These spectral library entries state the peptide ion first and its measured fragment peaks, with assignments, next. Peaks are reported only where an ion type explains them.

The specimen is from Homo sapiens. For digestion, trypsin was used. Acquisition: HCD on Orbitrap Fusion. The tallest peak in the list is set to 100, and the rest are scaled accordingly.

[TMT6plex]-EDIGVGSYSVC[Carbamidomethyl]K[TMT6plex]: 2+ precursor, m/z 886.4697
Ion at 136.075, int. 7.2 Y immonium
Ion at 230.170, int. 93.1 intact tag
Ion at 331.217, int. 14.2 a1
Ion at 359.211, int. 20.3 b1
Ion at 376.277, int. 25.2 y1
Ion at 474.239, int. 100.0 b2
Ion at 536.305, int. 38.3 y2
Ion at 559.327, int. 7.4 a3
Ion at 587.321, int. 20.9 b3
Ion at 635.375, int. 13.9 y3
Ion at 644.344, int. 36.9 b4
Ion at 715.420, int. 13.9 a5
Ion at 722.406, int. 20.1 y4
Ion at 743.413, int. 21.3 b5
Ion at 800.432, int. 13.8 b6
Ion at 869.453, int. 5.0 b7-H2O
Ion at 877.457, int. 5.9 prec-H2O^2
Ion at 972.499, int. 8.7 y6
Ion at 1022.536, int. 5.9 a8
Ion at 1029.521, int. 34.1 y7
Ion at 1032.523, int. 3.4 b8-H2O
Ion at 1050.531, int. 10.6 b8
Ion at 1119.550, int. 6.8 b9-H2O
Ion at 1128.587, int. 7.7 y8
Ion at 1137.560, int. 16.6 b9
Ion at 1185.609, int. 24.8 y9
Ion at 1208.631, int. 4.1 a10
Ion at 1218.615, int. 4.8 b10-H2O
Ion at 1236.632, int. 7.4 b10
Ion at 1298.692, int. 17.0 y10
Ion at 1396.670, int. 5.1 b11
Ion at 1413.721, int. 10.4 y11
Match probability: 99%

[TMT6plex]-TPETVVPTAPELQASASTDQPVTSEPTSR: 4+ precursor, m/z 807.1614
Ion at 169.133, int. 19.8 internal VP-CO
Ion at 171.076, int. 5.8 internal ST-H2O
Ion at 171.112, int. 6.8 internal PT-CO
Ion at 175.118, int. 11.2 y1
Ion at 181.096, int. 31.2 internal PT-H2O
Ion at 189.087, int. 6.2 internal ST
Ion at 197.128, int. 9.4 internal VP
Ion at 199.107, int. 17.4 internal PT
Ion at 227.102, int. 34.4 internal PE
Ion at 230.169, int. 20.4 intact tag
Ion at 242.150, int. 6.8 internal LQ
Ion at 244.093, int. 5.8 internal DQ
Ion at 252.133, int. 20.0 internal PTA-H2O
Ion at 270.145, int. 8.8 internal PTA
Ion at 298.137, int. 4.9 internal APE
Ion at 298.177, int. 5.0 internal VPT
Ion at 331.217, int. 27.0 b1
Ion at 340.186, int. 18.0 internal PEL
Ion at 443.224, int. 9.0 y4-NH3
Ion at 460.250, int. 47.8 y4
Ion at 468.244, int. 18.2 internal PELQ
Ion at 487.248, int. 6.8 y9^2
Ion at 496.240, int. 10.7 internal PTAPE
Ion at 539.283, int. 9.8 internal PELQA
Ion at 557.312, int. 15.7 b3
Ion at 589.294, int. 8.6 y5
Ion at 640.348, int. 26.6 b4-H2O
Ion at 658.359, int. 63.8 b4
Ion at 676.324, int. 21.2 y6
Ion at 729.432, int. 18.7 a5
Ion at 739.417, int. 8.7 b5-H2O
Ion at 757.428, int. 100.0 b5
Ion at 777.371, int. 50.8 y7
Ion at 828.505, int. 12.5 a6
Ion at 856.496, int. 86.7 b6
Ion at 876.445, int. 15.5 y8
Ion at 973.493, int. 70.7 y9
Ion at 1054.584, int. 5.7 b8
Ion at 1084.523, int. 12.4 y10-NH3
Ion at 1101.544, int. 16.0 y10
Ion at 1125.628, int. 11.0 b9
Ion at 1216.565, int. 9.0 y11
Ion at 1317.642, int. 5.6 y12
Ion at 1404.660, int. 11.0 y13
Ion at 1475.709, int. 6.5 y14
Ion at 1562.726, int. 9.0 y15
Ion at 1633.754, int. 8.5 y16
Match probability: 99%